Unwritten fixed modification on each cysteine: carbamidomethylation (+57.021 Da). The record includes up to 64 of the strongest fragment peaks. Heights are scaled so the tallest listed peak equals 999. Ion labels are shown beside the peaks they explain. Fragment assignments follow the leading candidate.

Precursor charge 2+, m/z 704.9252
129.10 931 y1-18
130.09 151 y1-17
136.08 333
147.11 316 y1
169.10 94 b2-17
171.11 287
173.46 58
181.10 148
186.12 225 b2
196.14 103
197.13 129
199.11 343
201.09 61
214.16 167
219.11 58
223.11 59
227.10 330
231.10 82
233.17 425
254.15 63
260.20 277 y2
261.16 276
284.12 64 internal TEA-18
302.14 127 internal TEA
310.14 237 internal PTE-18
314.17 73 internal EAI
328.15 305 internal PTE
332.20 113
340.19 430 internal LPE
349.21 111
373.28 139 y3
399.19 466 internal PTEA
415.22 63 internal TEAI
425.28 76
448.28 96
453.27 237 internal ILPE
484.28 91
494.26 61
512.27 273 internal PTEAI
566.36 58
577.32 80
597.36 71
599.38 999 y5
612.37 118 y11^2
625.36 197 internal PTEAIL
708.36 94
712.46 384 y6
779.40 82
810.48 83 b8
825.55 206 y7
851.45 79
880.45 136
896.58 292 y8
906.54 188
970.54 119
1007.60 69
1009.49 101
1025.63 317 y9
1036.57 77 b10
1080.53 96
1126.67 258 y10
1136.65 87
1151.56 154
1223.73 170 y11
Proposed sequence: GKPTEAILPEILK (0.99)
Modifications: none
Chemical formula: C65H113N15O19
Calculated mass: 1407.8337 Da
Precursor mass error: +1.5 ppm
Share of listed intensity explained: 61%
Species: Fusobacterium nucleatum
Order not shown by the fragments: G1-K2, P9-E10

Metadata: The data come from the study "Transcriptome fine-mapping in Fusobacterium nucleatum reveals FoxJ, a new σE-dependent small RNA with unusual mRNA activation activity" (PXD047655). Material from Fusobacterium nucleatum subsp. nucleatum ATCC 23726 was analysed. The study maps transcript 5' and 3' ends in Fusobacterium nucleatum and characterises FoxJ, a sigma E-dependent small RNA. Proteomics compared cells overexpressing FoxJ from a plasmid with empty-plasmid controls, by analysis of an excised SDS gel band and by label-free total proteome analysis. Conditions of this sample: strain: ATCC 23726; material: cells; genome: NZ_CP028109.1. Protein cleavage by trypsin. Instrument: Orbitrap Fusion, HCD.